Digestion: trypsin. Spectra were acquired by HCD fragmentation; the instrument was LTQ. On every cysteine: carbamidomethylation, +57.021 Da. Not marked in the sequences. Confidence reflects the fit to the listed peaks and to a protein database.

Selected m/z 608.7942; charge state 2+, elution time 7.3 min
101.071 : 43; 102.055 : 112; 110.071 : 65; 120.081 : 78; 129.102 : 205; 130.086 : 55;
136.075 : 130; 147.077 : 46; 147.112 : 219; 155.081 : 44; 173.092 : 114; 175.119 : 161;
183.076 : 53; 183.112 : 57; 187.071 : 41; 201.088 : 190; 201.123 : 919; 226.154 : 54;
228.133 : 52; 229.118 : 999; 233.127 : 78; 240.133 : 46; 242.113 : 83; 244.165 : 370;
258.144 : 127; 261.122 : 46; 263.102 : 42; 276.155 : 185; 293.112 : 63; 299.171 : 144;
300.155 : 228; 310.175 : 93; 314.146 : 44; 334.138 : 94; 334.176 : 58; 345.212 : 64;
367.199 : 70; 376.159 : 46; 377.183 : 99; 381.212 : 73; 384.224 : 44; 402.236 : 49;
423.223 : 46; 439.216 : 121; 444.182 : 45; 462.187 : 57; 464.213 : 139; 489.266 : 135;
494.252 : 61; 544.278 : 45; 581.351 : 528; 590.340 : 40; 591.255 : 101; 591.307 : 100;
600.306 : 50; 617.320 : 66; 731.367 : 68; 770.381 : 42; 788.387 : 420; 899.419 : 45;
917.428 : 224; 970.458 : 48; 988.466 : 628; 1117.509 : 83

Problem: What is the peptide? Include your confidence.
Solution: VEAEGNQSGTPK - 0.99

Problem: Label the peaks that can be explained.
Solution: 101.071 -> imm Q, 102.055 -> imm E, 129.102 -> y1-H2O, 130.086 -> y1-NH3, 147.112 -> y1, 173.092 -> internal EA-CO, 183.076 -> internal EA-H2O, 187.071 -> internal EG, 201.088 -> internal EA, 201.123 -> a2, 226.154 -> y2-H2O, 229.118 -> b2, 244.165 -> y2, 300.155 -> b3, 345.212 -> y3, 384.224 -> y4-H2O, 402.236 -> y4, 489.266 -> y5, 617.320 -> y6, 731.367 -> y7, 770.381 -> y8-H2O, 788.387 -> y8, 899.419 -> y9-H2O, 917.428 -> y9, 970.458 -> y10-H2O, 988.466 -> y10, 1117.509 -> y11

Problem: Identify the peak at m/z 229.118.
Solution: The ion b2 accounts for m/z 229.118: the first 2 residues (VE), charge 1+.

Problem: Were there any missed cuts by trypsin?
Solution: It has none.